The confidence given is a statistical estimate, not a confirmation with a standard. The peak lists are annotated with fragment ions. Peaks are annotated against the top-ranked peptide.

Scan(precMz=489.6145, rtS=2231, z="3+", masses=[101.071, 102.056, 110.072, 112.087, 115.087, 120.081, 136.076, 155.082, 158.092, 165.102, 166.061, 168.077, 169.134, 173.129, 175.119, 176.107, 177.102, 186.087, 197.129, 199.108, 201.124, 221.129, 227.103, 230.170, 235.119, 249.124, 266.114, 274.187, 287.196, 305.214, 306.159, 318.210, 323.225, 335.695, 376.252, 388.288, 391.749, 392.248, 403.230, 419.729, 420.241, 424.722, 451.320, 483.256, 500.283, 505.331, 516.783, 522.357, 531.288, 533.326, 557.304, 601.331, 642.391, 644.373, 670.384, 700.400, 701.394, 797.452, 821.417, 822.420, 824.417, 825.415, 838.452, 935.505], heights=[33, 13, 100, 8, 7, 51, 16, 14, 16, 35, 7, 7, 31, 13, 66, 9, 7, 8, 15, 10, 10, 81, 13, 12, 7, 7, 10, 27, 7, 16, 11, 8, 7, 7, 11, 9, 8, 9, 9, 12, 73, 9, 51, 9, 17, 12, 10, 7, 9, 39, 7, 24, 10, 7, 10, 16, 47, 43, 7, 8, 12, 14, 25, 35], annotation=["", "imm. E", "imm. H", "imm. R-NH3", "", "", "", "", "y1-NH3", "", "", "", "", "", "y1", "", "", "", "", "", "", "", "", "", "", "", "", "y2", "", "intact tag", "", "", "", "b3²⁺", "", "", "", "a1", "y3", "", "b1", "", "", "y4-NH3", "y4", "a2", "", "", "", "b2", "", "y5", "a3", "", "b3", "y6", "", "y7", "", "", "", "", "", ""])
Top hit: (+304.21)-DIHPVTPEVR, 99%
Formula: C59[13C]7H108N16[15N]2O19
Theoretical neutral mass: 1465.8214 Da
Error: +0.2 ppm
Matched intensity: 42%
Bonds covered: 9 of 9
Observed mass: 1465.822 Da

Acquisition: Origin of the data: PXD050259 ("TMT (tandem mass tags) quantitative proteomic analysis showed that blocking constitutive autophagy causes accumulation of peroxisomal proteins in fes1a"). organism=Arabidopsis thaliana. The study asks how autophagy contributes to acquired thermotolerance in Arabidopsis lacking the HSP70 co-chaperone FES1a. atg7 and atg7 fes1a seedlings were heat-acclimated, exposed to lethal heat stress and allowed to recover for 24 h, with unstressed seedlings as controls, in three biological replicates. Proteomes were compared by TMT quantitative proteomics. Sample details: material: seedlings; medium: MS solid medium. The digest was prepared with trypsin. MS/MS on Q Exactive HF, fragmentation by HCD.